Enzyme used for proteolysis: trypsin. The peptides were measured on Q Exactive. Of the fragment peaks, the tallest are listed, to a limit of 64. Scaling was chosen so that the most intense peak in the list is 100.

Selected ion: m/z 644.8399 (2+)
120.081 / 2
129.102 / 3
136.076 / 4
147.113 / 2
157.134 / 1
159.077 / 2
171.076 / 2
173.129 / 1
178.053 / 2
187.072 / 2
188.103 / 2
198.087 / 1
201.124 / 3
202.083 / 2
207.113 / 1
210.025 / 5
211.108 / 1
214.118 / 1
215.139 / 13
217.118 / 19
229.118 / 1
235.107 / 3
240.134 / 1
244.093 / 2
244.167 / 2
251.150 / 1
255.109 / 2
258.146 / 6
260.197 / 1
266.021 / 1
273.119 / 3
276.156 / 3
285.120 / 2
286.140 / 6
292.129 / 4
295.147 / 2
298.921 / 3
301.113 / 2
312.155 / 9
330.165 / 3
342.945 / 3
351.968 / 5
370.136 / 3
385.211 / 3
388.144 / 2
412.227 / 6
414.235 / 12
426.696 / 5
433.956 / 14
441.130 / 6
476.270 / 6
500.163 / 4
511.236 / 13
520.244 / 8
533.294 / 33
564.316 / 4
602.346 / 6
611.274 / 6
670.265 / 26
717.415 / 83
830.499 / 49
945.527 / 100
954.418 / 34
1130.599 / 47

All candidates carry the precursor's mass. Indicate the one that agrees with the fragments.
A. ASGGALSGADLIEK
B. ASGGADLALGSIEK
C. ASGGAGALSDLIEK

B, i.e. ASGGADLALGSIEK. b and y ions matched to peaks: 6 for A, 10 for B and 6 for C.

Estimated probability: 99%
Ions assigned: {"y1-H2O": 129.102, "y1": 147.113, "b2": 159.077, "int(SI-CO)": 173.129, "int(AD)": 187.072, "a3": 188.103, "b3-H2O": 198.087, "int(SI)": 201.124, "int(SGG)": 202.083, "int(DL)": 229.118, "int(GAD)": 244.093, "b4-H2O": 255.109, "y2-H2O": 258.146, "b4": 273.119, "y2": 276.156, "int(GGAD)": 301.113, "int(SIE-H2O)": 312.155, "int(SIE)": 330.165, "y4": 476.270, "y5": 533.294, "y7": 717.415, "y8": 830.499, "y9": 945.527, "y12": 1130.599}